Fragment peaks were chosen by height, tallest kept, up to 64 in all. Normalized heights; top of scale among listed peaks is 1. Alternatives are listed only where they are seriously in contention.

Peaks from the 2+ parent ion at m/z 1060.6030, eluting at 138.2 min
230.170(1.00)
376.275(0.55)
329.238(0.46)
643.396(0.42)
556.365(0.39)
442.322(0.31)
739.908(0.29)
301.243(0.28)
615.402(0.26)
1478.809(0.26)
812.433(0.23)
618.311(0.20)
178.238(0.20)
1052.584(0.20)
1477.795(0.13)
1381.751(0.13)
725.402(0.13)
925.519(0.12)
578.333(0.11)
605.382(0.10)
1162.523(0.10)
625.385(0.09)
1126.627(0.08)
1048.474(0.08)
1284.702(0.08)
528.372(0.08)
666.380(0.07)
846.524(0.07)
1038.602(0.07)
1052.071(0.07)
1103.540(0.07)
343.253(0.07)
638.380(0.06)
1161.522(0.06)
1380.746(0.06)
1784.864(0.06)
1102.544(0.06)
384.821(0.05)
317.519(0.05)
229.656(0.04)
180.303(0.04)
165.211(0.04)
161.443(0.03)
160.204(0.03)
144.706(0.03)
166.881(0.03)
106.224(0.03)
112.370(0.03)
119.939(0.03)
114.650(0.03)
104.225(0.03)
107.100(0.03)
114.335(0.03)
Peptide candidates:
- [TMT6plex]-VLNSPPGTSLISFSDK[TMT6plex]: confident
Elemental formula: C90[13C]8H160N20[15N]2O29 | Calculated monoisotopic mass: 2119.1931 Da | Mass error: -0.8 ppm | Explained intensity: 62% | Bonds covered: 11 of 15 | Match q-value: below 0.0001 | Source protein: Alanine--glyoxylate aminotransferase (AGXT, P41689) | Taxon: Felis catus | Precursor neutral mass: 2119.191 Da | Order not fixed by the main ion series: P6-S9, S14-D15
Annotated peaks: 230.170 = whole tag; 301.243 = a1; 329.238 = b1; 376.275 = y1; 442.322 = b2; 528.372 = a3; 556.365 = b3; 578.333 = y3; 615.402 = a4; 625.385 = b4-H2O; 643.396 = b4; 725.402 = y4; 812.433 = y5; 925.519 = y6; 1038.602 = y7; 1380.746 = y11; 1477.795 = y12

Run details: Origin (species): Felis catus. Sample conditions: material: kidney cortex. Proteolysis: trypsin. Measurements were performed with Orbitrap Fusion Lumos as the instrument.